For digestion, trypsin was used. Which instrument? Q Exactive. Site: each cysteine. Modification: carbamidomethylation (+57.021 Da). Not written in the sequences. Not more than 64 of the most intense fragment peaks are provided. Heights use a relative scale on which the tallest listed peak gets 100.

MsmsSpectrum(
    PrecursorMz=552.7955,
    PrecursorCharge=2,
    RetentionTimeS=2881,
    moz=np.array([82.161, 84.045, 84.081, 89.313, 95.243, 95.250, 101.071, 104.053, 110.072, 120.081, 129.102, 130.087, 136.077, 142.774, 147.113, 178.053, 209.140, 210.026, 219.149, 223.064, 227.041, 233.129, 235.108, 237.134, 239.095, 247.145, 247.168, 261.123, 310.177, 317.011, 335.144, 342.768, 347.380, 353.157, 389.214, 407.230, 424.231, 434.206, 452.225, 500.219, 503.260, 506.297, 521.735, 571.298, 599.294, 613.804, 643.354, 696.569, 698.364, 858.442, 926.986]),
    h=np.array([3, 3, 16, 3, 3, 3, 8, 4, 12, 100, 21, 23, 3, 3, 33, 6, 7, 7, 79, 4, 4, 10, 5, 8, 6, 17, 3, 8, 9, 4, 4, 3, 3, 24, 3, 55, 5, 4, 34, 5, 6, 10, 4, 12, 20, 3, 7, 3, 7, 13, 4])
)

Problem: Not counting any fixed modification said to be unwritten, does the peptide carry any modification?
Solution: Negative.

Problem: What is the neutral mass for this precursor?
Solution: That works out to 1103.576 Da: (m/z − 1.00728) × 2.

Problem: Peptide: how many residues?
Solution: Residues: 9.

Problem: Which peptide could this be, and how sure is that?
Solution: VFSQHVPYK, 99%

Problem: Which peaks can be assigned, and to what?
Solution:
m/z 120.08: immonium F
m/z 219.15: a2
m/z 407.23: y3
m/z 452.23: internal-SQHV
m/z 147.11: y1
m/z 353.16: internal-SQH
m/z 130.09: y1-NH3
m/z 129.10: y1-H2O
m/z 599.29: b5
m/z 247.15: b2
m/z 84.08: immonium K-NH3
m/z 858.44: y7
m/z 571.30: a5
m/z 110.07: immonium H
m/z 506.30: y4
m/z 233.13: internal-PY-CO
m/z 310.18: y2
m/z 237.13: internal-HV
m/z 261.12: internal-PY
m/z 101.07: immonium Q
m/z 209.14: internal-HV-CO
m/z 698.36: b6
m/z 643.35: y5
m/z 503.26: y8^2
m/z 235.11: internal-FS
m/z 335.14: internal-SQH-H2O
m/z 136.08: immonium Y
m/z 84.05: immonium Q-NH3

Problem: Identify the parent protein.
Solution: Uncharacterized protein (CHLRE_17g721800v5, A0A2K3CQD9), residues 99 to 107.

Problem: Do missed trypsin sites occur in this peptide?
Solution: No missed sites.

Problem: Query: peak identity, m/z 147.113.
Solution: At m/z 147.113: y1, corresponding to the last residue (K), charge 1+.